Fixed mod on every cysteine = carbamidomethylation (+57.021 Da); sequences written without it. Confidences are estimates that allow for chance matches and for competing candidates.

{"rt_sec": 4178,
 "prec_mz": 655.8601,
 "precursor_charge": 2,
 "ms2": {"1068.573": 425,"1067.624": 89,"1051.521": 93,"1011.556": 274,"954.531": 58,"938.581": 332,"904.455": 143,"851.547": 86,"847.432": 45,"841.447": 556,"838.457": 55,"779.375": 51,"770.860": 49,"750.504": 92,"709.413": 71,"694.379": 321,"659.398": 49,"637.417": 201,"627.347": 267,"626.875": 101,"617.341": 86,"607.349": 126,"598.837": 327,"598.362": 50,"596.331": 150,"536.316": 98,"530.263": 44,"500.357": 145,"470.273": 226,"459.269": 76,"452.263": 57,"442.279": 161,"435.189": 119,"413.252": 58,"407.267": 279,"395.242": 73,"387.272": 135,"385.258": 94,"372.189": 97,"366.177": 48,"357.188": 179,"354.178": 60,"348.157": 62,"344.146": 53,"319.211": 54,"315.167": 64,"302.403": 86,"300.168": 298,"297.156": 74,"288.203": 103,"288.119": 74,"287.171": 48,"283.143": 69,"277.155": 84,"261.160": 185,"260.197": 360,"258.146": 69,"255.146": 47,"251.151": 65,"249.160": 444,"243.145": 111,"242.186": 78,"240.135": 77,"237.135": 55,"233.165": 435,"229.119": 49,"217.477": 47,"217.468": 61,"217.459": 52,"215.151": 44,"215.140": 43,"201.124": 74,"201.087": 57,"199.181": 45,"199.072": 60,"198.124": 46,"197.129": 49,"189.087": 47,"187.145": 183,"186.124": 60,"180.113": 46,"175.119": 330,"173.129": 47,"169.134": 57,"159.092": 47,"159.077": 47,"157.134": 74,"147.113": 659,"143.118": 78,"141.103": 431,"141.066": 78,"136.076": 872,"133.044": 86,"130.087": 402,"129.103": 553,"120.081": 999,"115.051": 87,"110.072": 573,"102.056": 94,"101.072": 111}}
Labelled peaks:
102.056: E immonium
120.081: F immonium
129.103: y1-H2O
130.087: y1-NH3
147.113: y1
215.151: a1
242.186: y2-H2O
260.197: y2
283.143: b2-NH3
288.119: int. SAE
300.168: b2
348.157: int. AEF
357.188: b3
407.267: y3
435.189: int. FSAE
442.279: a4
452.263: b4-H2O
470.273: b4
607.349: y5
617.341: b5
694.379: y6
841.447: y7
904.455: b8
954.531: y8
1011.556: y9
1051.521: b9
1068.573: y10
ID: K[+114.0429]GGIFSAEFLK
Confidence in the match: high
Monoisotopic mass: 1309.7030 Da
Mass error: +2.0 ppm
Explained intensity: 43%
Cleavages seen: 9 of 10
Precursor neutral mass: 1309.706 Da
Stretches of unproven order: A7-E8
Likely also present: LFYLSGM[+15.9949]VHGEYQNQEIHNLGR (4+), giving y1 175.119, b2 261.160, y4 459.269, y5 596.331, y6 709.413, y7 838.457

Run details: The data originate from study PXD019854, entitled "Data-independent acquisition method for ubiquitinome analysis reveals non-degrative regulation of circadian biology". Sample origin: Homo sapiens. Recorded for this sample: strain: U2OS; material: cells; treatment: MG132 (proteasome inhibitor); dose: 10 µM; time: 4 h; medium: DMEM with 10% fetal bovine serum; extract: diGly (K-ε-GG) antibody enrichment; fraction: pool P2. Digest: trypsin. Data were collected with HCD fragmentation on Q Exactive.